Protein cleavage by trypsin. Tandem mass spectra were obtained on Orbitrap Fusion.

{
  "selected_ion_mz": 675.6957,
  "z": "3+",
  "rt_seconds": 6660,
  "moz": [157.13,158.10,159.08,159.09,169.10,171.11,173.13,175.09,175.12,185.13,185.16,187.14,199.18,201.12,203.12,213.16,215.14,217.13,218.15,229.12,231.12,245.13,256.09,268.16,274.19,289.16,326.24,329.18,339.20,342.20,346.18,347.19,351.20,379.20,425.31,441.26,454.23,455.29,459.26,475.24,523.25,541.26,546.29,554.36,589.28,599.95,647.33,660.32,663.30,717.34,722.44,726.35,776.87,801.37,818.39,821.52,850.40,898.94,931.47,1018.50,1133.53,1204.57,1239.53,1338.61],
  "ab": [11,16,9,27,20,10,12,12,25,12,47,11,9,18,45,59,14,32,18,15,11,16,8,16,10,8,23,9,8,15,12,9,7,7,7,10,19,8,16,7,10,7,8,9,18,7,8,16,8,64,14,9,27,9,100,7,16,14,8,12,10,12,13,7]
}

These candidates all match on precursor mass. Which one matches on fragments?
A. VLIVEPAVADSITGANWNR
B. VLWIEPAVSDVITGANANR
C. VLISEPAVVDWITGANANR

The answer is VLIVEPAVADSITGANWNR, option A.

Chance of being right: 99%
Peak labels: 175.12 y1, 289.16 y2, 475.24 y3, 589.28 y4, 660.32 y5, 717.34 y6, 818.39 y7, 931.47 y8, 1018.50 y9, 1133.53 y10, 1204.57 y11, 213.16 b2, 326.24 b3, 425.31 b4, 554.36 b5, 722.44 b7, 821.52 b8, 801.37 y7-NH3, 185.16 a2, 159.08 int TG, 169.10 int PA, 171.11 int AV, 173.13 int SI-CO, 187.14 int IT-CO, 201.12 int SI, 215.14 int IT, 229.12 int VE, 268.16 int PAV, 339.20 int PAVA, 342.20 int IVE, 454.23 int PAVAD, 455.29 int LIVE, 541.26 int PAVADS, 159.09 W immonium